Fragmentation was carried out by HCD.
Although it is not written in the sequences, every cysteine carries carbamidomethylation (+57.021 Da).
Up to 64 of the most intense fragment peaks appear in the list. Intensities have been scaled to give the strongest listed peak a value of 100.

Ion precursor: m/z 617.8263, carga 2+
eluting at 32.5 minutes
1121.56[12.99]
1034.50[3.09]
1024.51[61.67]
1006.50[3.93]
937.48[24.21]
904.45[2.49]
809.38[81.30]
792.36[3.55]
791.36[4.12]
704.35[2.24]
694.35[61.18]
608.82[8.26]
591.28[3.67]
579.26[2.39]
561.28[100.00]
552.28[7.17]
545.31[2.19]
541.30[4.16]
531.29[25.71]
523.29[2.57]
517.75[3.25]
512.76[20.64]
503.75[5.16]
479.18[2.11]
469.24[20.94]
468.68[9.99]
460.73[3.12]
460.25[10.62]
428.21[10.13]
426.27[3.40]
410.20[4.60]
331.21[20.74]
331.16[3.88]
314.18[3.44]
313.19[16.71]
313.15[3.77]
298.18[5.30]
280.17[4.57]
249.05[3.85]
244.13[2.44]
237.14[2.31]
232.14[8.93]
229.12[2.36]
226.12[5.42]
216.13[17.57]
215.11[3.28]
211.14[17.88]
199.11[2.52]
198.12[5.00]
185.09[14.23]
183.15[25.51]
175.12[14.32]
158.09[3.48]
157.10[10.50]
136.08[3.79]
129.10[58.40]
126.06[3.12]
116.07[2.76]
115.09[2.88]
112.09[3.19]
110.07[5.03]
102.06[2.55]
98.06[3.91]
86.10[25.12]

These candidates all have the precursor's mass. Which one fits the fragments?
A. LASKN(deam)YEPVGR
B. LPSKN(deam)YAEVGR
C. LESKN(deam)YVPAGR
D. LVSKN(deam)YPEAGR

The answer is B, LPSKN(deam)YAEVGR. Matched b and y ions: 6 for A, 18 for B, 4 for C and 4 for D.

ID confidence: 99%
Ions assigned: L/I immonium 86.10 | E immonium 102.06 | R-NH3 immonium 112.09 | internal-VG-CO 129.10 | Y immonium 136.08 | internal-VG 157.10 | y_1-NH3 158.09 | y_1 175.12 | a_2 183.15 | internal-PS 185.09 | internal-SK-H2O 198.12 | b_2 211.14 | y_2-NH3 215.11 | internal-SK 216.13 | internal-EV 229.12 | y_2 232.14 | internal-KN(deam) 244.13 | b_3-H2O 280.17 | b_3 298.18 | internal-SKN(deam)-H2O 313.15 | internal-PSK 313.19 | y_3-NH3 314.18 | internal-SKN(deam) 331.16 | y_3 331.21 | b_4 426.27 | internal-PSKN(deam) 428.21 | y_4 460.25 | y_8-NH3²⁺ 460.73 | y_8²⁺ 469.24 | internal-N(deam)YAE 479.18 | y_9-H2O²⁺ 503.75 | y_9²⁺ 512.76 | b_5-H2O 523.29 | y_5 531.29 | b_5 541.30 | y_10-H2O²⁺ 552.28 | y_10²⁺ 561.28 | internal-PSKN(deam)Y 591.28 | parent-H2O²⁺ 608.82 | y_6 694.35 | y_7-H2O 791.36 | y_7-NH3 792.36 | y_7 809.38 | b_8 904.45 | y_8 937.48 | y_9-H2O 1006.50 | y_9 1024.51 | y_10 1121.56